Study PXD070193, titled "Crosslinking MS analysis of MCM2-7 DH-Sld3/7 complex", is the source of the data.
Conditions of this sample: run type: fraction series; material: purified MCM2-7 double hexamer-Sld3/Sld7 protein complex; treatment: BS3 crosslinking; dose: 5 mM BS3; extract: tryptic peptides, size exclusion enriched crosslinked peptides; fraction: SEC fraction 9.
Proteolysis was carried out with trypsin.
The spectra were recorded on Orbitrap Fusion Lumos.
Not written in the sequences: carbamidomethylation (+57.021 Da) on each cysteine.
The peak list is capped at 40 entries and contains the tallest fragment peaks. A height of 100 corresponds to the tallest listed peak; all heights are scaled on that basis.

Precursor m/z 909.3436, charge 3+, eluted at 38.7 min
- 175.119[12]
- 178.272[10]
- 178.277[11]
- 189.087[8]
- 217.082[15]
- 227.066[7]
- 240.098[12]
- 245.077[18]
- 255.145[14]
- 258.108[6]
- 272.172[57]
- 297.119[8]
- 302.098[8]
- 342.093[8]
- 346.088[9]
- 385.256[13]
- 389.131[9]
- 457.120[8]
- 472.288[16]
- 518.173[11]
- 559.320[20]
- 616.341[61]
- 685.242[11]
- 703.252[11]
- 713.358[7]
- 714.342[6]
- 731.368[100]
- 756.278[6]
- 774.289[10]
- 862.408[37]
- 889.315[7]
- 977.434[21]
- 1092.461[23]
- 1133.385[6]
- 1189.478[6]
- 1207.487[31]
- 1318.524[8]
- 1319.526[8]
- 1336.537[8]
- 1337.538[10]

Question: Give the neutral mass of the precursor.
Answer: Taking the proton mass 1.00728 off the m/z and then multiplying by 3 gives 2725.009 Da.

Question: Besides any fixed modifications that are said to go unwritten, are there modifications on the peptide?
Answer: Yes, the peptide carries oxidation on M18.

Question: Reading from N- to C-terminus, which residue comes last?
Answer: Arginine (R).

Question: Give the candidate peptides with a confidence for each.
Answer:
#1 SEGDEGQADDDEQQDDDM[Oxidation]NGSSLPR (prob. 99%)

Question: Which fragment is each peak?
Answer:
175.12 → y1
189.09 → a2
217.08 → b2
227.07 → internal DE-H2O
240.10 → internal EQ-H2O
245.08 → internal DE
255.15 → y2-NH3
258.11 → internal EQ
272.17 → y2
302.10 → internal EGD
346.09 → internal DDD
385.26 → y3
389.13 → b4
472.29 → y4
518.17 → b5
559.32 → y5
616.34 → y6
685.24 → b7-H2O
703.25 → b7
713.36 → y7-NH3
756.28 → b8-H2O
774.29 → b8
889.32 → b9